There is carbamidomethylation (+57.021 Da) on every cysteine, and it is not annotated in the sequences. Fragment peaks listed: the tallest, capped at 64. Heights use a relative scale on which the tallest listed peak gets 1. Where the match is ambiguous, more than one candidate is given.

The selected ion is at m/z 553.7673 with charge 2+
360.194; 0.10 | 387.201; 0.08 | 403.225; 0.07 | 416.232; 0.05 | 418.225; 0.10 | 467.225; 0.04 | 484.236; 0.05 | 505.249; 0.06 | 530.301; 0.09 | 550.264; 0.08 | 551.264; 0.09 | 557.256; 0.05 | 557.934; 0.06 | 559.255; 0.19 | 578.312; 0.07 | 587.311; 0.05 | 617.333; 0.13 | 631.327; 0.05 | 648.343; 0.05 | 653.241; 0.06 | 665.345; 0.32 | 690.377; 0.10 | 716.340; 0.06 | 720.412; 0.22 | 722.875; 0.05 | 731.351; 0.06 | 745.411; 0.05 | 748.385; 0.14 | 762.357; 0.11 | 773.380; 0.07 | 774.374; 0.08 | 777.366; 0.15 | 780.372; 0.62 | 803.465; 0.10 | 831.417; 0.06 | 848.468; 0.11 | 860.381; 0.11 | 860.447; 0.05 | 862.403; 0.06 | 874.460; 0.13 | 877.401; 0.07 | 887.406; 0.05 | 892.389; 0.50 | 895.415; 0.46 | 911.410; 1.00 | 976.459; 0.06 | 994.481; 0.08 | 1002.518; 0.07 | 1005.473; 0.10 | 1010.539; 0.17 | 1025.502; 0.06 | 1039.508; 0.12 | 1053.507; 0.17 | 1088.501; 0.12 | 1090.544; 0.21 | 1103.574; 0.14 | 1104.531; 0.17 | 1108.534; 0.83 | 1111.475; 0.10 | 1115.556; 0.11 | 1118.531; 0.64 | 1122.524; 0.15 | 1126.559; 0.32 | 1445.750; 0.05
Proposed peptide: TLDCSQGAVR
Match probability: 0.90
Mods: only the fixed ones | Calculated mass: 1105.5186 Da | Intensity explained: 10% | Bonds covered: 5 of 9 | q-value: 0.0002 | Protein: WD repeat domain-containing protein 83 (Wdr83, Q9DAJ4) | Protein's organism: Mus musculus | Measured neutral mass: 1105.520 Da
Interpreted peaks:
360.194; 0.10 ? | 387.201; 0.08 ? | 403.225; 0.07 ? | 416.232; 0.05 ? | 418.225; 0.10 ? | 467.225; 0.04 ? | 484.236; 0.05 ? | 505.249; 0.06 ? | 530.301; 0.09 y5 | 550.264; 0.08 ? | 551.264; 0.09 ? | 557.256; 0.05 ? | 557.934; 0.06 ? | 559.255; 0.19 ? | 578.312; 0.07 ? | 587.311; 0.05 ? | 617.333; 0.13 y6 | 631.327; 0.05 ? | 648.343; 0.05 ? | 653.241; 0.06 ? | 665.345; 0.32 ? | 690.377; 0.10 ? | 716.340; 0.06 ? | 720.412; 0.22 ? | 722.875; 0.05 ? | 731.351; 0.06 ? | 745.411; 0.05 ? | 748.385; 0.14 ? | 762.357; 0.11 ? | 773.380; 0.07 ? | 774.374; 0.08 ? | 777.366; 0.15 y7 | 780.372; 0.62 ? | 803.465; 0.10 ? | 831.417; 0.06 ? | 848.468; 0.11 ? | 860.381; 0.11 ? | 860.447; 0.05 ? | 862.403; 0.06 ? | 874.460; 0.13 ? | 877.401; 0.07 ? | 887.406; 0.05 ? | 892.389; 0.50 y8 | 895.415; 0.46 ? | 911.410; 1.00 ? | 976.459; 0.06 ? | 994.481; 0.08 ? | 1002.518; 0.07 ? | 1005.473; 0.10 y9 | 1010.539; 0.17 ? | 1025.502; 0.06 ? | 1039.508; 0.12 ? | 1053.507; 0.17 ? | 1088.501; 0.12 ? | 1090.544; 0.21 ? | 1103.574; 0.14 ? | 1104.531; 0.17 ? | 1108.534; 0.83 ? | 1111.475; 0.10 ? | 1115.556; 0.11 ? | 1118.531; 0.64 ? | 1122.524; 0.15 ? | 1126.559; 0.32 ? | 1445.750; 0.05 ?

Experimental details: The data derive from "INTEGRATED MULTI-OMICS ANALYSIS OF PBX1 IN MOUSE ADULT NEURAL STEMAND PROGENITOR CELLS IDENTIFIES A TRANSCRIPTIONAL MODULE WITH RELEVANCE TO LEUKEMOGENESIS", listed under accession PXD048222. The biological material was derived from Mus musculus. The enzyme used for digestion was trypsin. MS instrument: timsTOF Pro 2. Fragments with a clear isotope pattern were recalculated as singly charged ions.